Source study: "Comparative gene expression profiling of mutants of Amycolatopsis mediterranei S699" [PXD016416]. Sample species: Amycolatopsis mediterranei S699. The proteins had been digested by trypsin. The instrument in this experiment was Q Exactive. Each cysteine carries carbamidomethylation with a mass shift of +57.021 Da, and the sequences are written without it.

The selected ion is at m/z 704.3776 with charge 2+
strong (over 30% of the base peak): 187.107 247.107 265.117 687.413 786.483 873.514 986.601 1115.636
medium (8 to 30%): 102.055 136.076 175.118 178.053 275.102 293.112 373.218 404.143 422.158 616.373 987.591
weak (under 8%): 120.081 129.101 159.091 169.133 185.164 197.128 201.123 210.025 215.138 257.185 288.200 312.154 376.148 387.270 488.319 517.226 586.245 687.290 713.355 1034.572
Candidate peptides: {"EYELSVAQTVLR": 0.99}
Calculated monoisotopic mass: 1406.7405 Da; Share of listed intensity explained: 80%; Backbone bonds with an ion: 10 of 11; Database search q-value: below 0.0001; Observed mass: 1406.741 Da
Peaks accounted for: 102.055 (a(1)), 136.076 (imm Y), 175.118 (y(1)), 187.107 (internal SV), 201.123 (internal LS), 265.117 (a(2)), 275.102 (b(2)-H2O), 288.200 (y(2)), 293.112 (b(2)), 387.270 (y(3)), 404.143 (b(3)-H2O), 422.158 (b(3)), 488.319 (y(4)), 517.226 (b(4)-H2O), 616.373 (y(5)), 687.413 (y(6)), 786.483 (y(7)), 873.514 (y(8)), 986.601 (y(9)), 1115.636 (y(10))